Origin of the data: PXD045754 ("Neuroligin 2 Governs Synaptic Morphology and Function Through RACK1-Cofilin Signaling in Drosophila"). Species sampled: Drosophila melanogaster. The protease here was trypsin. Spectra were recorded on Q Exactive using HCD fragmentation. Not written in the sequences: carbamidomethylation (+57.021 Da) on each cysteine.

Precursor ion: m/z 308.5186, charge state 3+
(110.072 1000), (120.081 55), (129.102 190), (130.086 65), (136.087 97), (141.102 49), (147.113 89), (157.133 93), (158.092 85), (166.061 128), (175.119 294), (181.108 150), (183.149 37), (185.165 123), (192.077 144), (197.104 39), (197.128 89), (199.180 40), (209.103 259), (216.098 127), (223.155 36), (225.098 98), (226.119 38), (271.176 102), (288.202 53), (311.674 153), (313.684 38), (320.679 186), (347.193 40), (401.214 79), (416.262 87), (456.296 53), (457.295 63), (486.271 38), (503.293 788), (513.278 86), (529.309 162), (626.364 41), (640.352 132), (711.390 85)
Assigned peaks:
y1 175.119
y2 288.202
y3 416.262
y4 503.293
y5 640.352
y5++ 320.679
y6 711.390
y1-NH3 158.092
y2-NH3 271.176
y4-NH3 486.271
y5-H2O++ 311.674
y6-H2O++ 347.193
a2 185.165
AH-CO internal 181.108
HS-CO internal 197.104
AH internal 209.103
SQ internal 216.098
HS internal 225.098
imm(H) 110.072
Leading candidate: VIAHSQIR
Match probability: 0.99
Alternatives: none in contention
Mods: none; Formula: C40H70N14O11; Precursor mass error: -0.9 ppm; Bonds covered: 6 of 7; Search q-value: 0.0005; Observed mass: 922.534 Da; Order taken from the database: V1-I2